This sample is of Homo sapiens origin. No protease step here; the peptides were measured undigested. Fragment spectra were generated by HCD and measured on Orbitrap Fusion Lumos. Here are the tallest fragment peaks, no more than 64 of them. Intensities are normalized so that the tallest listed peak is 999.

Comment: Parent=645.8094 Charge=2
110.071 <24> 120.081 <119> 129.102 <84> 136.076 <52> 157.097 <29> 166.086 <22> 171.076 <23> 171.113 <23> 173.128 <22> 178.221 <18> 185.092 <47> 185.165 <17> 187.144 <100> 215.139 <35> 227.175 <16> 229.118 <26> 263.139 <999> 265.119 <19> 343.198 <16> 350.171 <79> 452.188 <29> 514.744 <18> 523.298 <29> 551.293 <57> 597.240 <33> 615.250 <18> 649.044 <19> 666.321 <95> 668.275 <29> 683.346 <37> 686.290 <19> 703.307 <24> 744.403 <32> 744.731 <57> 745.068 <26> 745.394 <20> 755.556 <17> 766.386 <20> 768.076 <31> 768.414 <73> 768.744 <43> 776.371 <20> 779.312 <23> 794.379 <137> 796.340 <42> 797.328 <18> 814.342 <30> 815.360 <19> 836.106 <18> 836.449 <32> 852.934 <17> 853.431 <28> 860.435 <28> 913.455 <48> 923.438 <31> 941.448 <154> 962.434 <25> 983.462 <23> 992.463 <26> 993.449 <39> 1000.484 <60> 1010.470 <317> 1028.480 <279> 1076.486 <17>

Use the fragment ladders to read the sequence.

At charge 2+, a precursor m/z of 645.8094 gives a neutral mass of 1289.604 Da.

y ladder, starting at 19.018 for water plus a proton, read from the C-terminus:
y1 166.086: +147.068 = F
y2 263.139: +97.053 = P
y3 350.171: +87.032 = S
y 1076.486: +726.315 = a gap, not read here
Gap between the last y ion and the whole peptide (MH+): 214.13 = possibly L/I + T

b ladder, starting at 1.007 for a proton, read from the N-terminus:
b2 215.139: +214.132 = possibly L/I + T
b3 343.198: +128.059 = Q
b5 551.293: +208.095 = possibly A + H
b6 666.321: +115.028 = D
b7 794.379: +128.058 = Q
b8 941.448: +147.069 = F
b9 1028.480: +87.032 = S
How far from the last b ion to MH+ minus water? 244.12 = possibly F + P, or L/I + M

Partial sequence: [214.132]Q[208.095]DQFSPF.

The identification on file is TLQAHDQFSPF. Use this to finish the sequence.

214.132 Da is TL, whose residues add up to 214.132.
208.095 Da is AH, whose residues add up to 208.096.
The whole peptide comes to 1289.604 Da, against 1289.604 measured.

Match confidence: confident, 99%
Explained peaks:
y1+: 166.086
y2+: 263.139
y3+: 350.171
y9+: 1076.486
b2+: 215.139
b3+: 343.198
b5+: 551.293
b6+: 666.321
b7+: 794.379
b8+: 941.448
b9+: 1028.480
b9++: 514.744
b7-H2O+: 776.371
b8-H2O+: 923.438
b9-H2O+: 1010.470
a2+: 187.144
a5+: 523.298
a7+: 766.386
a8+: 913.455
a9+: 1000.484
int(SP-CO): 157.097
int(SP): 185.092
int(QAHD): 452.188
immonium H: 110.071
immonium F: 120.081